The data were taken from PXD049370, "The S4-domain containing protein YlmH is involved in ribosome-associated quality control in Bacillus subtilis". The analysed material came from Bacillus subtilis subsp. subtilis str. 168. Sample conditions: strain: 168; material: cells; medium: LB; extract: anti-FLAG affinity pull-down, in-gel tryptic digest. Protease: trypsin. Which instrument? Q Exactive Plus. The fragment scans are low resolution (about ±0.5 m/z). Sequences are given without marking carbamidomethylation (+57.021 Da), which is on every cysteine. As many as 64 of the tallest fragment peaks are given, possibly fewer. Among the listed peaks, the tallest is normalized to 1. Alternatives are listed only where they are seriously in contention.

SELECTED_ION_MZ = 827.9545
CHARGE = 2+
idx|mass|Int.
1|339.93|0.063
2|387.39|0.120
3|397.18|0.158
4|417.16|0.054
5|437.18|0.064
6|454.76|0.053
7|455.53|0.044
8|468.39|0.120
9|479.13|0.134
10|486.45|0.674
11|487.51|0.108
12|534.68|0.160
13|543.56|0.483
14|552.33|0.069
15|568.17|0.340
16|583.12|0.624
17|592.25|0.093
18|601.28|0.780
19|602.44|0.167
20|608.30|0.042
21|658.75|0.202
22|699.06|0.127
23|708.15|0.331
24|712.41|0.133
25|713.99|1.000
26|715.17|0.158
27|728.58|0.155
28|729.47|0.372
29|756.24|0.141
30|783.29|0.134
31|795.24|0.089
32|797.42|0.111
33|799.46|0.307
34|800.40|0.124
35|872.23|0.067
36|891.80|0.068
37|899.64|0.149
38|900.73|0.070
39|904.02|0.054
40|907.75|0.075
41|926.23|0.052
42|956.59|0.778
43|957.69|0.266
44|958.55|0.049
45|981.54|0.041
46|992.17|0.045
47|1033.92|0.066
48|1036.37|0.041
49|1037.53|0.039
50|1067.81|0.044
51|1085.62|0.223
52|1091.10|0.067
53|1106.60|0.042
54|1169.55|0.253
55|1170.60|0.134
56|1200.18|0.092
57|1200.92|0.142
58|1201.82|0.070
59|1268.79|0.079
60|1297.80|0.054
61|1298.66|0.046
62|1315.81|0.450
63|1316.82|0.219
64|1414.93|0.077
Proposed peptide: [Formyl]-VLVDDEGAVKDVVIR
How sure: fairly high
Modifications: formylation on the N-terminus; Monoisotopic mass: 1653.8938 Da; Precursor error: +0.4 ppm; Bond coverage: 9 of 14; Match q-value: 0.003; Residues the ladder does not order: V1-L2, A8-V9, V13-R15
Peak assignments:
y3+	387.39
b4-H2O+	437.18
y4-H2O+	468.39
y9++	479.13
y4+	486.45
y4+ 13C	487.51
y10++	543.56
b5-H2O+	552.33
y5+	601.28
y5+ 13C	602.44
y12++	658.75
y13-H2O++ or b6+	699.06
y13++	708.15
y6-NH3+	712.41
y6+	729.47
b7+	756.24
y8+	899.64
y8+ 13C	900.73
y9+	956.59
y9+ 13C	957.69
y10-H2O+	1067.81
y10+	1085.62
b11+	1169.55
b11+ 13C	1170.60
b12+	1268.79
y12-H2O+	1297.80
y12+	1315.81
y12+ 13C	1316.82
y13+	1414.93